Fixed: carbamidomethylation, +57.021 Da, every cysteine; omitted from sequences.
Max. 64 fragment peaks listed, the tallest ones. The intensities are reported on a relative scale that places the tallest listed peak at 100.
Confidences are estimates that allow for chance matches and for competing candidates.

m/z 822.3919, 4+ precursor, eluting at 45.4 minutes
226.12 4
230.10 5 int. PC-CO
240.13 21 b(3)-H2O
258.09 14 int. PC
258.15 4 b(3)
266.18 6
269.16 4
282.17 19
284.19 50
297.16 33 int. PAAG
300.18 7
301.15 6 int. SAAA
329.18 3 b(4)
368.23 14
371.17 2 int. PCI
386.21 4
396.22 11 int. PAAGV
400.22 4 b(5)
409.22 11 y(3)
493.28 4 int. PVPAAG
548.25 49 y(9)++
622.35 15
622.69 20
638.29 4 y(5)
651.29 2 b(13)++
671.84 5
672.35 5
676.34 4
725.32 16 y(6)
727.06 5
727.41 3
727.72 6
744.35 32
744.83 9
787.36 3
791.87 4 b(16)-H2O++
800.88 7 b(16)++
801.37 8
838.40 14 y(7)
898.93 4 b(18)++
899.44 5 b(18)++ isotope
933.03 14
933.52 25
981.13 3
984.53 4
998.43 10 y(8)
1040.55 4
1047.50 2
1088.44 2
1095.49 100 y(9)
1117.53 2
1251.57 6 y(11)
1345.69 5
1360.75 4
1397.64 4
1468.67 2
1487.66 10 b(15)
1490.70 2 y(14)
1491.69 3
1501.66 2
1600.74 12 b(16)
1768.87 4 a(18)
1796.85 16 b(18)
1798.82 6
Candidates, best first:
* VSAAAGDCEVRNAADLPVPAAGVPCISNDSFR	good
Mass error: -3.7 ppm | Intensity explained: 55% | Cleavages seen: 14 of 31 | Source protein: Type IV major pilin protein PilA (pilA, Q59589) | Location: 90-121 | Species: Myxococcus xanthus | Observed mass: 3285.538 Da | Residues whose order the peaks leave open: V1-A3, G6-A13, A14-D15, P17-V18, P19-A21, G22-V23, N28-D29, S30-R32

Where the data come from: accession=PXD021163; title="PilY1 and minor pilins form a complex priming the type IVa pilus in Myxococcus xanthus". The sample derives from Myxococcus xanthus DK 1622. Conditions of this sample: strain: DK1622 derivative. Proteolysis: trypsin. Instrument of acquisition: Q Exactive.